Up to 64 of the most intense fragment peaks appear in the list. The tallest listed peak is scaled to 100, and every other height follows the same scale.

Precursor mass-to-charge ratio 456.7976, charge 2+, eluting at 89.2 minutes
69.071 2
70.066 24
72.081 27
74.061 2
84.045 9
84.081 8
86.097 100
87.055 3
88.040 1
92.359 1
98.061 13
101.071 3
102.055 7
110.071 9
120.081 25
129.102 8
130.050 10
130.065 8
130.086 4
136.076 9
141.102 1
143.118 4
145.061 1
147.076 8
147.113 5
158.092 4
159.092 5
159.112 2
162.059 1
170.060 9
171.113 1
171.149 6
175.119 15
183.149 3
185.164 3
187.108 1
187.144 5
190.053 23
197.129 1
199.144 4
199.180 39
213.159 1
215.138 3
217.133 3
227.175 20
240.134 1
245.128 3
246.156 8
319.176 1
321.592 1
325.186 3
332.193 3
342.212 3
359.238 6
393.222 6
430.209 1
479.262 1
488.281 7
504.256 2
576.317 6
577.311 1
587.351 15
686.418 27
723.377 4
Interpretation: LIVVEALR [98%]
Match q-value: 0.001 | Neutral mass: 911.581 Da | Order not shown by the fragments: A6-L7
Assigned peaks:
| m/z | ion |
|---|---|
| 72.081 | V immonium |
| 84.045 | E-H2O immonium |
| 86.097 | L/I immonium |
| 102.055 | E immonium |
| 158.092 | y1-NH3 |
| 171.149 | internal-VV-CO |
| 175.119 | y1 |
| 185.164 | internal-IV-CO |
| 199.144 | internal-VV |
| 199.180 | a2 |
| 213.159 | internal-IV |
| 227.175 | b2 |
| 342.212 | y3-NH3 |
| 359.238 | y3 |
| 488.281 | y4 |
| 587.351 | y5 |
| 686.418 | y6 |

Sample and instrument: Organism of origin: Glycine max. The sample: material: leaf; setting: growth chamber, vermiculite; time: 28 days after planting. The digest was prepared with trypsin. Tandem mass spectra were obtained on Q Exactive HF.